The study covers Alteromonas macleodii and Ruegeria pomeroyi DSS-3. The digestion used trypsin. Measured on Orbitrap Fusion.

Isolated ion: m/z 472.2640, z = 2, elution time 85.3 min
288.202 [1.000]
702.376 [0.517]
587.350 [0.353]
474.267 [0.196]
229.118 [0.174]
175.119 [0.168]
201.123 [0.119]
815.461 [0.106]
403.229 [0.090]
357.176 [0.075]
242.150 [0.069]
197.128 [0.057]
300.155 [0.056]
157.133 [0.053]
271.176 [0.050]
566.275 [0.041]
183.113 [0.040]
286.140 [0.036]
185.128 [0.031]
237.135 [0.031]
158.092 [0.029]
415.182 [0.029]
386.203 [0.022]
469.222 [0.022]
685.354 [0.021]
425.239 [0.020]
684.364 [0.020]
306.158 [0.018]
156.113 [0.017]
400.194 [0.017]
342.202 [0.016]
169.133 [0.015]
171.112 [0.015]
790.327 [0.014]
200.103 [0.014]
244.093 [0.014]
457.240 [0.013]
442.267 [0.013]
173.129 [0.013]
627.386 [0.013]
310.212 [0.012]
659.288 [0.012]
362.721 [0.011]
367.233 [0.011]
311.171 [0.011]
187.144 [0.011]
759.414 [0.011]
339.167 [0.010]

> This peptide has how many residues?
Residues: 9.

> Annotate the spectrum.
175.119 y1
288.202 y2
403.229 y3
474.267 y4
587.350 y5
702.376 y6
815.461 y7
242.150 b3
357.176 b4
158.092 y1-NH3
271.176 y2-NH3
386.203 y3-NH3
457.240 y4-NH3
684.364 y6-H2O
685.354 y6-NH3
339.167 b4-H2O
157.133 int. AL-CO
185.128 int. AL
201.123 int. LD-CO
229.118 int. LD
300.155 int. ALD
342.202 int. LDL
415.182 int. DLAD

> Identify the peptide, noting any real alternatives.
GALDLADIR 99%

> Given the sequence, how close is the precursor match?
From the calculated m/z, 472.2640, an error of 0.0 ppm follows.